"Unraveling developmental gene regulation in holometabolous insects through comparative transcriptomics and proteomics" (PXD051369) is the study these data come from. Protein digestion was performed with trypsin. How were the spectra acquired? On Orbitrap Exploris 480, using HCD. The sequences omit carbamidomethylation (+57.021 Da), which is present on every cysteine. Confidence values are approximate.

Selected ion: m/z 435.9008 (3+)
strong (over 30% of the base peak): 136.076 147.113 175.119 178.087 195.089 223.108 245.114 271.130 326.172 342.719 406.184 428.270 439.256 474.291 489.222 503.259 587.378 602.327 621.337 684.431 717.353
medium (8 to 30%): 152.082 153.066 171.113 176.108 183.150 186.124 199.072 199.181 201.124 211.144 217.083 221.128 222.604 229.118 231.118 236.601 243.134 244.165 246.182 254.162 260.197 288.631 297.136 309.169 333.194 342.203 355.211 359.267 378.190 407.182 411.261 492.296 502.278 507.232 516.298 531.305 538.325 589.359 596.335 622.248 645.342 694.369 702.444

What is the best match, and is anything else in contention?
{"HGPNTDPLDLVK": "99%"}

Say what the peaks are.
y1 (147.113) | b2 (195.089) | b5-H2O(2+) (245.114) | y2 (246.182) | internal DPL (326.172) | internal LDL (342.203) | y6(2+) (342.719) | y3 (359.267) | a4 (378.190) | b4 (406.184) | internal PLDL (439.256) | y4 (474.291) | b5-H2O (489.222) | b5 (507.232) | internal PLDLV (538.325) | y5 (587.378) | y6 (684.431)

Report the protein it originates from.
Glutathione peroxidase (gpx, Q4H1F9), residues 182 to 193.

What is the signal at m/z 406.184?
The peak at m/z 406.184 comes from b4, that is, the first 4 residues (HGPN), charge 1+.

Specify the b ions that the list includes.
b2, b4 and b5.